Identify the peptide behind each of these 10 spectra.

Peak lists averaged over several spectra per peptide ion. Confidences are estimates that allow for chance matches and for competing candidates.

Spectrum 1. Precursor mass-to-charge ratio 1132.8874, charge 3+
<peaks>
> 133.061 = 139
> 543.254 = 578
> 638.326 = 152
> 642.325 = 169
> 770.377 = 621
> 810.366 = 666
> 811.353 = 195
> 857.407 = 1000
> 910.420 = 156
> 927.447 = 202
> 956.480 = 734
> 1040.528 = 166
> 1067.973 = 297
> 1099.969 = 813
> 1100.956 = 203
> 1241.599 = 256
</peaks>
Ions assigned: 133.061 is y(1) +N; 543.254 is y(5); 642.325 is y(6) +V; 770.377 is y(8) +GA; 857.407 is y(9) +S; 956.480 is y(10) +V; 1241.599 is y(13) +DGL; 927.447 is b(8); 1040.528 is b(9) +L; 810.366 is b(7)-H2O; 811.353 is b(7)-NH3; 910.420 is b(8)-NH3
Likeliest peptide: EQLEDNVVLGTLMLEQDEVDGLVSGAVHTTAN
Reliability: 90%

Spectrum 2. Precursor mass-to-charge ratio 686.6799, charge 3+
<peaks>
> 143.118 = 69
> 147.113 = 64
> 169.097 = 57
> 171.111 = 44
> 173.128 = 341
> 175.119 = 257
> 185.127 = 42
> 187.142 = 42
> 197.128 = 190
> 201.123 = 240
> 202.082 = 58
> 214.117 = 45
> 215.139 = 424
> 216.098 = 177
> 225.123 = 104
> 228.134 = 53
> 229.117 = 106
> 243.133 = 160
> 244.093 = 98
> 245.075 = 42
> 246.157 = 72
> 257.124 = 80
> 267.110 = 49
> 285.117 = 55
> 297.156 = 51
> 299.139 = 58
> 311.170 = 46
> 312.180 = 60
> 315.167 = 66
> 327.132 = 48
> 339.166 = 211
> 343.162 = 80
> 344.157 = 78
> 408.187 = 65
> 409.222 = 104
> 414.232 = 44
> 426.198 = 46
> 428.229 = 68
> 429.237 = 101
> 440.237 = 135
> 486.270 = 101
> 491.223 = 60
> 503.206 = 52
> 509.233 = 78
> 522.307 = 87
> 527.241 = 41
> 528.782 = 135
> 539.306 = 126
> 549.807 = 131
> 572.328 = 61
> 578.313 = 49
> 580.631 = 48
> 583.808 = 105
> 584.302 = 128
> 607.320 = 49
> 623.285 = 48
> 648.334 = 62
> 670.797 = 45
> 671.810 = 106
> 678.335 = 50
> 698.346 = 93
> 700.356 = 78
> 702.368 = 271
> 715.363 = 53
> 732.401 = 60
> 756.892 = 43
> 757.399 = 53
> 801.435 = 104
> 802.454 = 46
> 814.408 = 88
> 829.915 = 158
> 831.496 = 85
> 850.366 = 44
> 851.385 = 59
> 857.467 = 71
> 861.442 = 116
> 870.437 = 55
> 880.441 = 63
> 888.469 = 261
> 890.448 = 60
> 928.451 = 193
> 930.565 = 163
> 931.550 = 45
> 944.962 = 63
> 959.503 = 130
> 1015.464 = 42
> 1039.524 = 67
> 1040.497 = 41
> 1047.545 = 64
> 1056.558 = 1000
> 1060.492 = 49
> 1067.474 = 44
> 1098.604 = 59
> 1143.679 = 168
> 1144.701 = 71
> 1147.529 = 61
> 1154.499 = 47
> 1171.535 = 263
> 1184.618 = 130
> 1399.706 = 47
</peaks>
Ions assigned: 175.119 is y(1) +R; 312.180 is y(2) +H; 440.237 is y(3) +Q; 539.306 is y(4) +V; 702.368 is y(5) +Y; 801.435 is y(6) +V; 888.469 is y(7) +S; 959.503 is y(8) +A; 1056.558 is y(9) +P; 528.782 is y(9)++; 1184.618 is y(10) +Q; 1399.706 is y(12) +SQ; 700.356 is y(12)++; 756.892 is y(13)++ +L; 243.133 is b(2) +EL; 1039.524 is y(9)-NH3; 583.808 is y(10)-H2O++; 584.302 is y(10)-NH3++; 648.334 is y(11)-NH3++; 225.123 is b(2)-H2O; 215.139 is a(2); 297.156 is internal QPA; 344.157 is internal SQQ; 757.399 is y(13)++ isotope
Likeliest peptide: ELN[Deamidated]STLSQQPASVYVQHR
Reliability: 98%

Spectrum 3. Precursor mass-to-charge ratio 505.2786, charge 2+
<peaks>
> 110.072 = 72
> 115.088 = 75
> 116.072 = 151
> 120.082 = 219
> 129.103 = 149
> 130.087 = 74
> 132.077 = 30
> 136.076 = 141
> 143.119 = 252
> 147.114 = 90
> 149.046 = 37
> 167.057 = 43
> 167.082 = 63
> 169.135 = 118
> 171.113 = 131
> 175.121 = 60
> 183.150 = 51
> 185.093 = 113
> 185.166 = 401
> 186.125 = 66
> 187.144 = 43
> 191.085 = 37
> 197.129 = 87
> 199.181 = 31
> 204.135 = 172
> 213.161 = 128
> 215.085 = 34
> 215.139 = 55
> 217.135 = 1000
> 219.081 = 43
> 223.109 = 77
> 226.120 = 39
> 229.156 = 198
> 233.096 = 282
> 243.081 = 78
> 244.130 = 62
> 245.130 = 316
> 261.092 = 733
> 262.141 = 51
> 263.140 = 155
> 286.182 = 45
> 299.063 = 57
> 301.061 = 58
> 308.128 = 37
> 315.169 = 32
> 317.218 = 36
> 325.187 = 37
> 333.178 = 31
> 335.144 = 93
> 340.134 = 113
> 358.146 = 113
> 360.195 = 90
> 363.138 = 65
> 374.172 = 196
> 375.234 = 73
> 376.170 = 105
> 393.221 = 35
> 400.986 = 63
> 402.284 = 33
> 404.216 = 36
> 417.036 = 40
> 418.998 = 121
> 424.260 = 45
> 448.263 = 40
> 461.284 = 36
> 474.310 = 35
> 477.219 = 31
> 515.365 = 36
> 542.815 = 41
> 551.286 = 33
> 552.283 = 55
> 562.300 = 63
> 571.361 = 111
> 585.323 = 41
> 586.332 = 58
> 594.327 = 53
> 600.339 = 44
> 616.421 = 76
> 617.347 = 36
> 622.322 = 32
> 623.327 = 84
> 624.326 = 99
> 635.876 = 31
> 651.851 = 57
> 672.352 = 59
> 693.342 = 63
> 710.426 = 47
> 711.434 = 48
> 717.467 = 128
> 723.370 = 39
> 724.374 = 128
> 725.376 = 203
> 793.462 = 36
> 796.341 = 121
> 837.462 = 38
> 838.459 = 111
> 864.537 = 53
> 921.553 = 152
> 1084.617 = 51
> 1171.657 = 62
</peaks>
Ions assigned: 147.114 is y(1) +K; 204.135 is y(2) +G; 317.218 is y(3) +I; 448.263 is y(4) +M; 585.323 is y(5) +H; 672.352 is y(6) +S; 393.221 is y(7)++ +L; 562.300 is b(5); 693.342 is b(6) +M; 129.103 is y(1)-H2O; 130.087 is y(1)-NH3; 186.125 is y(2)-H2O; 197.129 is a(2); 110.072 is immonium H
Likeliest peptide: E[Glu->pyro-Glu]LLSHMIGK
Reliability: 90%

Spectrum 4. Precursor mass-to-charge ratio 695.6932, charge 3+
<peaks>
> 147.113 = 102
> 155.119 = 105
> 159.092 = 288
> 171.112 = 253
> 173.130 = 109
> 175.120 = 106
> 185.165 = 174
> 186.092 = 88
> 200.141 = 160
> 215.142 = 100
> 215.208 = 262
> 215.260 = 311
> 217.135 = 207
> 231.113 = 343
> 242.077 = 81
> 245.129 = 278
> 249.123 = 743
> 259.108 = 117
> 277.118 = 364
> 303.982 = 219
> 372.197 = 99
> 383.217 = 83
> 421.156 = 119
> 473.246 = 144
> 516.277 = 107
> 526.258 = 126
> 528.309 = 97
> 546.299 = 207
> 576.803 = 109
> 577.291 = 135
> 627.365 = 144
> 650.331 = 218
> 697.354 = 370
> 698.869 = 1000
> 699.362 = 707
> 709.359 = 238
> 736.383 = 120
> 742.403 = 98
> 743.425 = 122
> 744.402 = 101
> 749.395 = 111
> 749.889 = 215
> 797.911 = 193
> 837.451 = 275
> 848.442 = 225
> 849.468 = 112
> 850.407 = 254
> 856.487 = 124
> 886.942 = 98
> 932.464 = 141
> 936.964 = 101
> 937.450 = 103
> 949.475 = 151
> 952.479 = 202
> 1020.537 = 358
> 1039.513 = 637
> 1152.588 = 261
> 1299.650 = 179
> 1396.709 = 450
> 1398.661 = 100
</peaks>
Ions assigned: 175.120 is y(1) +R; 546.299 is y(5); 709.359 is y(6) +Y; 837.451 is y(7) +K; 952.479 is y(8) +D; 1039.513 is y(9) +S; 1152.588 is y(10) +I; 576.803 is y(10)++; 1299.650 is y(11) +F; 650.331 is y(11)++; 1396.709 is y(12) +P; 698.869 is y(12)++; 749.395 is y(13)++ +T; 797.911 is y(14)++ +P; 848.442 is y(15)++ +T; 277.118 is b(2) +EF; 259.108 is b(2)-H2O; 372.197 is b(3)-H2O; 473.246 is b(4)-H2O; 249.123 is a(2); 215.142 is internal IT; 217.135 is internal PF-CO; 245.129 is internal PF; 699.362 is y(12)++ isotope
Likeliest peptide: EFITPTPFISDKYANSVR
Reliability: 99%

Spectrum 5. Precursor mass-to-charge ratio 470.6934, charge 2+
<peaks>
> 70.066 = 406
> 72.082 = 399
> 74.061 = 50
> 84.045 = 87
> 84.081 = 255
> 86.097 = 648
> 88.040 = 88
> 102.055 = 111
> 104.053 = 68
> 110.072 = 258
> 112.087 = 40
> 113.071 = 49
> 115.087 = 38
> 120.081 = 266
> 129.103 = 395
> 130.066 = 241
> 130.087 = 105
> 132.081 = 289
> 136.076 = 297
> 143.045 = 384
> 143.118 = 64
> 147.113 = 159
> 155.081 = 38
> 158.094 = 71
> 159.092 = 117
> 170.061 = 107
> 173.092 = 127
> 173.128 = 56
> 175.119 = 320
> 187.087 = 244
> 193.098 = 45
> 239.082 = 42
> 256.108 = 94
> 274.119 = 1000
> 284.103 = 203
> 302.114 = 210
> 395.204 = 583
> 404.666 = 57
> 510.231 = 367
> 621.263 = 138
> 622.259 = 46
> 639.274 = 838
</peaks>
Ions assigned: 175.119 is y(1) +R; 395.204 is y(3) +GY; 510.231 is y(4) +D; 639.274 is y(5) +E; 302.114 is b(2) +DW; 158.094 is y(1)-NH3; 621.263 is y(5)-H2O; 404.666 is y(6)-NH3++; 284.103 is b(2)-H2O; 88.040 is a(1); 274.119 is a(2); 84.045 is immonium E-H2O; 102.055 is immonium E; 112.087 is immonium R-NH3; 136.076 is immonium Y; 159.092 is immonium W; 622.259 is y(5)-H2O isotope
Likeliest peptide: DWEDGYR
Reliability: 99%

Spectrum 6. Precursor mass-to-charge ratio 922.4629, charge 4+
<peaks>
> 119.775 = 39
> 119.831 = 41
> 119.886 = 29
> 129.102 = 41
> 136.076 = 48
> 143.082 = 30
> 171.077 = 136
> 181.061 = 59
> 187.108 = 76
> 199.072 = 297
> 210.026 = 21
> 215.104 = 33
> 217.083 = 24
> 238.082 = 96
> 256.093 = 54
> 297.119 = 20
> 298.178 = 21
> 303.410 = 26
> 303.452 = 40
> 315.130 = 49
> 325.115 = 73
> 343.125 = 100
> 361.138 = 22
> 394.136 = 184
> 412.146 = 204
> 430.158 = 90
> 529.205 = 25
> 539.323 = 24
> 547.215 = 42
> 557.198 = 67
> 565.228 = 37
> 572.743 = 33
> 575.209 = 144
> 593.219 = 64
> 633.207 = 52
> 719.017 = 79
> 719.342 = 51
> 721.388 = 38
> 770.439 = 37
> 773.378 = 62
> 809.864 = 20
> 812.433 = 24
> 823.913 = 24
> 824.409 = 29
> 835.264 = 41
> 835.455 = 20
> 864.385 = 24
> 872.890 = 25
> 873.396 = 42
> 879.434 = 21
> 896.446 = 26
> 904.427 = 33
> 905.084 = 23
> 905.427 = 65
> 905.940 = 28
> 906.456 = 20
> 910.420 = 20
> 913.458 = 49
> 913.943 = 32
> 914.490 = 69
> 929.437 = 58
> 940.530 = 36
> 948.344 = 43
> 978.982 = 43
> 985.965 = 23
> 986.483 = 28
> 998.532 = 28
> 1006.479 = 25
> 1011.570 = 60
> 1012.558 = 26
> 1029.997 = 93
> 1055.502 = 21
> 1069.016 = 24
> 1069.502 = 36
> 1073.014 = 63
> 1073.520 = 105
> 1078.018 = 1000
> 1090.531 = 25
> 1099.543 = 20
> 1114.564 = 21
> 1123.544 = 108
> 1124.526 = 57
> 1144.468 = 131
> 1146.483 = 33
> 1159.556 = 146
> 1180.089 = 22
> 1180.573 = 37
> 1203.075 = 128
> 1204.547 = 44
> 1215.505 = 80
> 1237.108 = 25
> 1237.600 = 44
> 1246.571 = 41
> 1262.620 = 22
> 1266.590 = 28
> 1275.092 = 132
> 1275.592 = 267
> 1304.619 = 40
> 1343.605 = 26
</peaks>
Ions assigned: 896.446 is y(8); 1304.619 is y(12); 773.378 is y(15)++ +GAI; 823.913 is y(16)++ +T; 978.982 is y(18)++ +FY; 1073.014 is y(20)++ +ST; 1123.544 is y(21)++ +T; 1180.089 is y(22)++ +L; 1237.108 is y(23)++ +N; 215.104 is b(2) +DV; 770.439 is b(7); 721.388 is b(13)++; 879.434 is y(8)-NH3; 187.108 is a(2); 136.076 is immonium Y; 824.409 is y(16)++ isotope; 1073.520 is y(20)++ isotope; 1180.573 is y(22)++ isotope; 1237.600 is y(23)++ isotope
Likeliest peptide: DVSNKILTNQTNLTSTFYTGAIGHDVSTGVEFTR
Reliability: 90%

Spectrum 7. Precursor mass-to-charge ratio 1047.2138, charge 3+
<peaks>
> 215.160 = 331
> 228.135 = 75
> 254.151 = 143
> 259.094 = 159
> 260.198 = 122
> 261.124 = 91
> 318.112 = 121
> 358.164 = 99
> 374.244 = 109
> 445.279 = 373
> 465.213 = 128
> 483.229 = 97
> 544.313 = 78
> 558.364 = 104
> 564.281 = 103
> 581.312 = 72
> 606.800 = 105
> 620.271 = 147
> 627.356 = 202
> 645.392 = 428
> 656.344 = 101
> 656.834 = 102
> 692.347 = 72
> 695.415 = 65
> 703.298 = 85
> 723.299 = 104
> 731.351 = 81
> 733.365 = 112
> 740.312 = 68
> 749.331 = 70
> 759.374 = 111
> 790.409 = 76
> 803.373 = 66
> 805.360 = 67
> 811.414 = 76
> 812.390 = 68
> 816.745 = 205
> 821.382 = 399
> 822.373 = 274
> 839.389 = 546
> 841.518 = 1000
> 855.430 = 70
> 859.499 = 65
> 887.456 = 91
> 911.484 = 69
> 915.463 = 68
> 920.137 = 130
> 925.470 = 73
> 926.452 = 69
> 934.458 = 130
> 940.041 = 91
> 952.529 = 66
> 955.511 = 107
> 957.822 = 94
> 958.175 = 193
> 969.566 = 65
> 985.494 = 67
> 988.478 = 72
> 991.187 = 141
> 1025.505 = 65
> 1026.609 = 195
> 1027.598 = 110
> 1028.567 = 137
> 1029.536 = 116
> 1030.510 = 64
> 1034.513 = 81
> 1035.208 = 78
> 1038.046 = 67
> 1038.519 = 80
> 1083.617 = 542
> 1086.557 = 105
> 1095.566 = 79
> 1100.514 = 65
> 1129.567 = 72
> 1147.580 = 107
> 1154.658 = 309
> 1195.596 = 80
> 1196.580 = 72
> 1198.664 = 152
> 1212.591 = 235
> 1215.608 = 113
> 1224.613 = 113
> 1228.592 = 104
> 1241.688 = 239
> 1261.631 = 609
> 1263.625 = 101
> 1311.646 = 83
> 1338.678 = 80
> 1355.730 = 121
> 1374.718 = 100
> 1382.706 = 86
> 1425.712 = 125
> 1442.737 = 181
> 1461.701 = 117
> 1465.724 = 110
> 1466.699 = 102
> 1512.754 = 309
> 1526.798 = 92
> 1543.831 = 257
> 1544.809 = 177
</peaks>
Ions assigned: 260.198 is y(2) +LK; 374.244 is y(3) +N; 445.279 is y(4) +A; 558.364 is y(5) +L; 645.392 is y(6) +S; 841.518 is y(8) +PV; 969.566 is y(9) +Q; 1026.609 is y(10) +G; 1083.617 is y(11) +G; 1154.658 is y(12) +A; 1241.688 is y(13) +S; 1355.730 is y(14) +N; 1442.737 is y(15) +S; 1543.831 is y(16) +T; 259.094 is b(2) +EE; 358.164 is b(3) +V; 740.312 is b(7); 839.389 is b(8) +V; 1212.591 is b(11) +PYI; 1311.646 is b(12) +V; 1382.706 is b(13) +A; 952.529 is y(9)-NH3; 1338.678 is y(14)-NH3; 1425.712 is y(15)-NH3; 1526.798 is y(16)-NH3; 955.511 is y(20)-H2O++; 723.299 is b(7)-NH3; 821.382 is b(8)-H2O; 822.373 is b(8)-NH3; 1465.724 is b(14)-H2O; 1466.699 is b(14)-NH3; 228.135 is internal NL; 254.151 is internal VGP; 261.124 is internal PY; 544.313 is internal PYIVA; 1027.598 is y(10) isotope
Likeliest peptide: EEVGPNNVPYIVATITSNSAGGQPVSLANLK
Reliability: 99%

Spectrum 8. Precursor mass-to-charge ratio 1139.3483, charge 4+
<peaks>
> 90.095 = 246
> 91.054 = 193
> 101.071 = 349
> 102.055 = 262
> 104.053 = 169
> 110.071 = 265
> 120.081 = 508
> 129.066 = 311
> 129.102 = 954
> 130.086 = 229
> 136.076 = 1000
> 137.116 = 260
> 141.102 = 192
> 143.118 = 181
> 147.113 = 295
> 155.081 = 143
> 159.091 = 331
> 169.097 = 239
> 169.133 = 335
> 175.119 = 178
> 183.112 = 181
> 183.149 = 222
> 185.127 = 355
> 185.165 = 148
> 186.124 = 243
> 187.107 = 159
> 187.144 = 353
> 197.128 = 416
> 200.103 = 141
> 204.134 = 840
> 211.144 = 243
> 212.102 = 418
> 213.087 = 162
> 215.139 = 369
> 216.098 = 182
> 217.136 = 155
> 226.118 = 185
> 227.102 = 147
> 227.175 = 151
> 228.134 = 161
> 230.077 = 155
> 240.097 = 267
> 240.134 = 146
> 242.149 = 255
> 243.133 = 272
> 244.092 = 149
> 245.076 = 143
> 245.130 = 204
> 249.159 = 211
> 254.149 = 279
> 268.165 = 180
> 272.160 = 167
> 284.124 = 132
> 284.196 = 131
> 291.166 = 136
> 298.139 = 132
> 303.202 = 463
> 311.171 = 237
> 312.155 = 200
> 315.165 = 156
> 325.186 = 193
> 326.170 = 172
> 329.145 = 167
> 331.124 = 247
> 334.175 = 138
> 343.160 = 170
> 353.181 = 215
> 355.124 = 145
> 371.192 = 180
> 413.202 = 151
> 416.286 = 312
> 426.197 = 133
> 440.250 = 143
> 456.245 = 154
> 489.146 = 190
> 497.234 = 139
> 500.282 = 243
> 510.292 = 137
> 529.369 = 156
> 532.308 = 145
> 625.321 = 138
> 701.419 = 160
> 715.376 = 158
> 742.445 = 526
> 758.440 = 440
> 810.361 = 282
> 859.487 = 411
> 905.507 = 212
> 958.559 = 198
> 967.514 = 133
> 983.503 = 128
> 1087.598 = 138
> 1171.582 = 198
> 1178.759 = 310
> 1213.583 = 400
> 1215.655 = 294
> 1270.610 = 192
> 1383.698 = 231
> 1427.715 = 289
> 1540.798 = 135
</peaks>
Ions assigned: 147.113 is y(1) +K; 204.134 is y(2) +G; 303.202 is y(3) +V; 416.286 is y(4) +L; 529.369 is y(5) +I; 701.419 is y(7) +GD; 758.440 is y(8) +G; 859.487 is y(9) +T; 958.559 is y(10) +V; 1087.598 is y(11) +E; 1215.655 is y(13) +GA; 371.192 is b(7)++; 983.503 is b(9) +EI; 1270.610 is b(12) +TAD; 1383.698 is b(13) +I; 129.102 is y(1)-H2O; 130.086 is y(1)-NH3; 186.124 is y(2)-H2O; 187.107 is y(2)-NH3; 440.250 is b(4)-H2O; 216.098 is internal TGG; 230.077 is internal GGD; 242.149 is internal IGA; 254.149 is internal ALS-H2O; 268.165 is internal LGP; 272.160 is internal ALS; 284.124 is internal GPE; 311.171 is internal PNV; 315.165 is internal VTGG; 325.186 is internal IPN; 326.170 is internal DIP; 329.145 is internal GEAA; 331.124 is internal TGGD; 334.175 is internal YIG; 343.160 is internal GGDI; 497.234 is internal PNVGE; 102.055 is immonium E; 136.076 is immonium Y
Likeliest peptide: DTKLGPEEITADIPNVGEAALSKLDESGIVYIGAEVTGGDILVGK
Reliability: 90%

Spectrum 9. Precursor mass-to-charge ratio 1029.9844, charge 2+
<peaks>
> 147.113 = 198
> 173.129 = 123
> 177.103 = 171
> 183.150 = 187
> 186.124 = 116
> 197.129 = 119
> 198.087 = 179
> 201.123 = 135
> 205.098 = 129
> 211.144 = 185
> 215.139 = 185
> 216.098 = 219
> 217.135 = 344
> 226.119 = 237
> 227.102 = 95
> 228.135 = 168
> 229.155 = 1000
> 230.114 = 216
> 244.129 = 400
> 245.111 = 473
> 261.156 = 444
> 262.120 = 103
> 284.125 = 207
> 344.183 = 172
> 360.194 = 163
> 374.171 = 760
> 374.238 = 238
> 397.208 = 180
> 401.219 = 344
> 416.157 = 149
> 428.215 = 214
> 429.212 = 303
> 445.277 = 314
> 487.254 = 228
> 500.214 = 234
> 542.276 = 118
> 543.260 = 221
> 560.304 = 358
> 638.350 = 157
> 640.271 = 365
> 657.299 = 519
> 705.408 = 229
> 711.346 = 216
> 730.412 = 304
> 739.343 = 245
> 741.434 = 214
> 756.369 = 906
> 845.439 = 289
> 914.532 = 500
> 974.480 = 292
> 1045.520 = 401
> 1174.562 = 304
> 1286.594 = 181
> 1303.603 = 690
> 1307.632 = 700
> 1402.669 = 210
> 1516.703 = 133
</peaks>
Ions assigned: 147.113 is y(1) +K; 261.156 is y(2) +N; 374.238 is y(3) +L; 445.277 is y(4) +A; 560.304 is y(5) +D; 730.412 is y(7) +GL; 845.439 is y(8) +D; 974.480 is y(9) +E; 1045.520 is y(10) +A; 1174.562 is y(11) +E; 1303.603 is y(12) +E; 1402.669 is y(13) +V; 1516.703 is y(14) +N; 429.212 is b(4); 543.260 is b(5) +N; 657.299 is b(6) +N; 756.369 is b(7) +V; 244.129 is y(2)-NH3; 640.271 is b(6)-NH3; 739.343 is b(7)-NH3; 197.129 is a(2); 401.219 is a(4); 177.103 is internal GF-CO; 205.098 is internal GF; 228.135 is internal LN; 262.120 is internal FN
Likeliest peptide: E[Glu->pyro-Glu]LGFNNVEEAEDGLDALNK
Reliability: 99%

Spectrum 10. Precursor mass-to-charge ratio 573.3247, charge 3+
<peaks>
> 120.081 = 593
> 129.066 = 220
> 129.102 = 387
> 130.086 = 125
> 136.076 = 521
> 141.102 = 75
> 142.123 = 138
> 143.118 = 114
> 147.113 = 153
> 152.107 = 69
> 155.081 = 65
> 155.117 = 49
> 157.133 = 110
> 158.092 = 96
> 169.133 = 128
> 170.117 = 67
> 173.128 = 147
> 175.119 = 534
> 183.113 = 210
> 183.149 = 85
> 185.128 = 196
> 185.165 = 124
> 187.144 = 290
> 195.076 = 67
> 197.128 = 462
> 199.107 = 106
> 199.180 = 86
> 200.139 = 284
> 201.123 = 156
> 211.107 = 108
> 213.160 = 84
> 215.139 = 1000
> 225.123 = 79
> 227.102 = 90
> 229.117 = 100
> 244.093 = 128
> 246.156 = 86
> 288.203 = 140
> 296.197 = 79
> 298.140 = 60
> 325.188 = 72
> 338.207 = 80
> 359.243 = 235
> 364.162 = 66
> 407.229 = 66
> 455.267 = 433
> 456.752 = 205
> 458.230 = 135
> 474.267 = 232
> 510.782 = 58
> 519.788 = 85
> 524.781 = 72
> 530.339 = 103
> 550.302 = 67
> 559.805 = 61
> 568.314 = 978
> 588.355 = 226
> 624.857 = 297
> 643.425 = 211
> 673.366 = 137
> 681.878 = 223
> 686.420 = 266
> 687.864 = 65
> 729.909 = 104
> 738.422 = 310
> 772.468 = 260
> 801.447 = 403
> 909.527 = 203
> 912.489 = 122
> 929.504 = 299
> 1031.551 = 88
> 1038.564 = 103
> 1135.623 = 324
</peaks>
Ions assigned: 175.119 is y(1) +R; 288.203 is y(2) +L; 530.339 is y(4) +NK; 643.425 is y(5) +L; 772.468 is y(6) +E; 909.527 is y(7) +H; 455.267 is y(7)++; 1038.564 is y(8) +E; 519.788 is y(8)++; 1135.623 is y(9) +P; 568.314 is y(9)++; 624.857 is y(10)++ +L; 681.878 is y(11)++ +N; 738.422 is y(12)++ +L; 158.092 is y(1)-NH3; 200.139 is y(3)-NH3++; 510.782 is y(8)-H2O++; 559.805 is y(9)-NH3++; 673.366 is y(11)-NH3++; 729.909 is y(12)-NH3++; 225.123 is b(2)-H2O; 338.207 is b(3)-H2O; 215.139 is a(2); 199.107 is internal PE-CO; 227.102 is internal PE; 325.188 is internal NLP; 364.162 is internal PEH
Likeliest peptide: EILNLPEHELNKLR
Reliability: 99%

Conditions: Organism: Escherichia coli. Tandem mass spectra were obtained by HCD.